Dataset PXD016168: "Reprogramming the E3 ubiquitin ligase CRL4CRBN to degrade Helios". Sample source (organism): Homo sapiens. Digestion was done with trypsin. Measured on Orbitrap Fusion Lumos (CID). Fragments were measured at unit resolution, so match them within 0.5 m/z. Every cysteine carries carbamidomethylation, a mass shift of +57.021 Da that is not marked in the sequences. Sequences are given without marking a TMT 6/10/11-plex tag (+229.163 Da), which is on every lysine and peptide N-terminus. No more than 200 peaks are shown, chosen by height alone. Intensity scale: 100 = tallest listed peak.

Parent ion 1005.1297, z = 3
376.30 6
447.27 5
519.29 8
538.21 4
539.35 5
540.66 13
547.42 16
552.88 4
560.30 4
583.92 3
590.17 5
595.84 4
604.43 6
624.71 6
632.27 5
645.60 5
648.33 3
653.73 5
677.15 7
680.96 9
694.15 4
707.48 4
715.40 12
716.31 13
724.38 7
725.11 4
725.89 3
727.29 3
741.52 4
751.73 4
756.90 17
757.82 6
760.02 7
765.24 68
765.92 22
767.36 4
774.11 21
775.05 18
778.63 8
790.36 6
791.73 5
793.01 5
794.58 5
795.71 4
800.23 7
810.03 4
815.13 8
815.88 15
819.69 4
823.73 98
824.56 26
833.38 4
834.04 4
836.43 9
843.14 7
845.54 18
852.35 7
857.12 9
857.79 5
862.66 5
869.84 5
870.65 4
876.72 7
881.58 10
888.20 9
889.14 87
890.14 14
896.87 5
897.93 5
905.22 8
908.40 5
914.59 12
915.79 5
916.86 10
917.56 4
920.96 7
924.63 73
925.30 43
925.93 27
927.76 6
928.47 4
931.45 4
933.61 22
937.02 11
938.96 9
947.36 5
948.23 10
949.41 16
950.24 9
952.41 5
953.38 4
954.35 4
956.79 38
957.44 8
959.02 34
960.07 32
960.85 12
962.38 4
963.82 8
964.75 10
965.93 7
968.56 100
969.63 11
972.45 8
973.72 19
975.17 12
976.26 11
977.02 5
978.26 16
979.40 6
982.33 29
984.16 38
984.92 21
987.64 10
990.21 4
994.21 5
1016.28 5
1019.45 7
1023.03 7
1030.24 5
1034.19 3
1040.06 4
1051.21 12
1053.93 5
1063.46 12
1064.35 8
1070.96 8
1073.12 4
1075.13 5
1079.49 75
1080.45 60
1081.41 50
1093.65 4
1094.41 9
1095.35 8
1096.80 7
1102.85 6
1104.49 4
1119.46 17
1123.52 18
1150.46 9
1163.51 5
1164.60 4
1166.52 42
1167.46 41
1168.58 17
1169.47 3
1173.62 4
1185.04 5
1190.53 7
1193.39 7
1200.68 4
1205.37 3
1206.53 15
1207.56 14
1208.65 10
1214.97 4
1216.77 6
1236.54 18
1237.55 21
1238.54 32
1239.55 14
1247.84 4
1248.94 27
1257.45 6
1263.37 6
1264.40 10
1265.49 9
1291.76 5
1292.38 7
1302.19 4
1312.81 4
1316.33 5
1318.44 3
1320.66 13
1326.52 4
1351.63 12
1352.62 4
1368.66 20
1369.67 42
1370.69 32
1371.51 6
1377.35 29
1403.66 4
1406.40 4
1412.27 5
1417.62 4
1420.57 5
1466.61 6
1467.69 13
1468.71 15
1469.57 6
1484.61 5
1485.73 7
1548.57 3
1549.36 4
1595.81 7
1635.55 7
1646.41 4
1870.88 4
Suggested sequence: SM(+15.99)DHFDDIGPSVVMASPGM(+15.99)MQSGLSR
P(correct): 0.60
Runners-up: SM(+15.99)DHFDDIGPSVVMASPGMM(+15.99)QSGLSR (0.40)
Same sequence; the site is what is uncertain.
Protein's organism: Homo sapiens
Neutral mass: 3012.367 Da
Peak labels (first sequence): y5 at 519.29, y8 at 925.30, y9 at 982.33, y10 at 1079.49, y11 at 1166.52, y12 at 1237.55, y13 at 1368.66, y14 at 1467.69, b4 at 716.31, b6 at 978.26, b7²⁺ at 547.42, b8 at 1206.53, b9 at 1263.37, b10²⁺ at 680.96, b12²⁺ at 774.11, b13²⁺ at 823.73, b14²⁺ at 889.14, b15²⁺ at 924.63, b16-H2O²⁺ at 959.02, b6+i at 979.40, y10+i at 1080.45, b8+i at 1207.56, y14+i at 1468.71